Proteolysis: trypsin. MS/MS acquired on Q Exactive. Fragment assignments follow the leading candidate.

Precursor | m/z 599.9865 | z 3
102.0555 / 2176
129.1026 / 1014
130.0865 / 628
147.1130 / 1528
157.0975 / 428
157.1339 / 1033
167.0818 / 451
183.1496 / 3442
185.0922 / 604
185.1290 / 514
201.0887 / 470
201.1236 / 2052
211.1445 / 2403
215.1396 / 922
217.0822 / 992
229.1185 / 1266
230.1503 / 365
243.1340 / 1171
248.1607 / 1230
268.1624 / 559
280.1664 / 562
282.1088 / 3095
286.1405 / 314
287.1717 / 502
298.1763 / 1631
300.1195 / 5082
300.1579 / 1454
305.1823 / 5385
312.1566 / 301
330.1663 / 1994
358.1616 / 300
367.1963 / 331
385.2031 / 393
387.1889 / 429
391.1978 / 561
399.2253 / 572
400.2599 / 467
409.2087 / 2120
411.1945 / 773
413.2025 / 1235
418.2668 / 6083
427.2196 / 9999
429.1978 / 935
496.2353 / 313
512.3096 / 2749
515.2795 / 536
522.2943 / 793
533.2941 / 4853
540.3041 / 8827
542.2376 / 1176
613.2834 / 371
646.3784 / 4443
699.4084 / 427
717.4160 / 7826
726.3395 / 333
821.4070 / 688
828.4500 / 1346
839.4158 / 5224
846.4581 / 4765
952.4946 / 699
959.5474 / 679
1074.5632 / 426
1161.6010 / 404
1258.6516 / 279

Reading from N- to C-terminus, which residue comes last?
K = lysine.

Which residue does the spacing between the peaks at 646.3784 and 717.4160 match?
Measured gap 71.0376 versus residue mass 71.0371: a match to alanine (A).

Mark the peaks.
ion	m/z
imm(E)	102.0555
y1-H2O	129.1026
y1-NH3	130.0865
y1	147.1130
internal PS-CO	157.0975
internal AI-CO	157.1339
internal PS-H2O	167.0818
a2	183.1496
internal PS	185.0922
internal AI	185.1290
internal EA	201.0887
y4-NH3++	201.1236
b2	211.1445
internal EI-CO	215.1396
internal SE	217.0822
internal DL	229.1185
y2-H2O	230.1503
internal EI	243.1340
y2	248.1607
b3-H2O	280.1664
internal PSD-H2O	282.1088
internal DIG	286.1405
y3-H2O	287.1717
b3	298.1763
internal PSD	300.1195
internal AID	300.1579
y3	305.1823
internal ISE-H2O	312.1566
internal ISE	330.1663
internal DLE	358.1616
internal DIGT	387.1889
a4	399.2253
y4-H2O	400.2599
b4-H2O	409.2087
internal IPSD	413.2025
y4	418.2668
b4	427.2196
internal DLEA	429.1978
a5	512.3096
y5-H2O	515.2795
b5-H2O	522.2943
y5	533.2941
b5	540.3041
internal PSDLEA	613.2834
y6	646.3784
y7-H2O	699.4084
y7	717.4160
b8-H2O	821.4070
y8-H2O	828.4500
b8	839.4158
y8	846.4581
b9	952.4946
y9	959.5474
y10	1074.5632
y11	1161.6010
y12	1258.6516

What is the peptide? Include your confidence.
PISEIPSDLEAIDIGTK, probability 99%

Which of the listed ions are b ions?
b2, b3, b4, b5, b8 and b9.

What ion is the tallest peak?
The peak at m/z 427.2196 is assigned to b4, which represents the first 4 residues (PISE), charge 1+.

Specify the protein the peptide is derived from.
Phosphoglycerate kinase (pgk, P40924), residues 282 to 298.